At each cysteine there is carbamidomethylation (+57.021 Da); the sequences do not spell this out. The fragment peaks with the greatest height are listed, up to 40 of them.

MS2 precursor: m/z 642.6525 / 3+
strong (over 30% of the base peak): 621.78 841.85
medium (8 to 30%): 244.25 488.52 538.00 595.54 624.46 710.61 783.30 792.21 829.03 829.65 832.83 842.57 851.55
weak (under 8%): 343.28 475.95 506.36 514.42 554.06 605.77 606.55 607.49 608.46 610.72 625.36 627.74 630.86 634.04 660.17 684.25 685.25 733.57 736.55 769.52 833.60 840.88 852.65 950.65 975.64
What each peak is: no ion series assigned
Leading candidate: none found

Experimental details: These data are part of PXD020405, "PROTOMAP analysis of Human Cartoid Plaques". The sample was sourced from Homo sapiens. 100 µg protein extract separated on 10% SDS-PAGE; each lane cut into 22 bands, in-gel trypsin digestion; label-free LC-MS/MS on LTQ or LTQ Orbitrap Velos. Sample conditions: material: carotid atherosclerotic plaque tissue; clinical group: carotid atherosclerosis; method: SDS-PAGE in-gel tryptic digest, label-free LC-MS/MS; fraction: gel band 14. Proteins were digested with trypsin. Frag. method: CID. MS2 resolution: low (0.5 m/z tolerance).